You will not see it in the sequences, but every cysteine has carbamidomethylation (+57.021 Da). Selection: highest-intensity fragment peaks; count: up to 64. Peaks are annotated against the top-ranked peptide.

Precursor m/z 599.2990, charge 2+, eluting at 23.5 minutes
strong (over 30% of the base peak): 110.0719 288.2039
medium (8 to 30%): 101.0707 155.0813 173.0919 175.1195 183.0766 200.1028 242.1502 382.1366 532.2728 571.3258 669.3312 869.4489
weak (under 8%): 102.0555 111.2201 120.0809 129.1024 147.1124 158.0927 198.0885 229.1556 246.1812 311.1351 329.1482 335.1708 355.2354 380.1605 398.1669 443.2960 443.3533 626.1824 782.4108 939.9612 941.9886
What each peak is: 175.1195 y1 | 288.2039 y2 | 532.2728 y4 | 669.3312 y5 | 335.1708 y5^2+ | 782.4108 y6 | 869.4489 y7 | 329.1482 b3 | 158.0927 y1-NH3 | 183.0766 b2-H2O | 311.1351 b3-H2O | 398.1669 b4-H2O | 102.0555 a1 | 173.0919 a2 | 200.1028 internal AQ | 382.1366 internal HED | 101.0707 imm. Q | 110.0719 imm. H
Candidates:
1) EAQSLHEDLR (almost certain, 99%)
Mass error: +4.1 ppm
Intensity explained: 76%
Bonds covered: 6 of 9
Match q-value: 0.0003
Precursor neutral mass: 1196.583 Da
Stretches of unproven order: E1-Q3, E7-D8

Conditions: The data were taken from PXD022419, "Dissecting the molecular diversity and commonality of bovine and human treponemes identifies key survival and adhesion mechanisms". The digestion used trypsin. Source instrument: Q Exactive.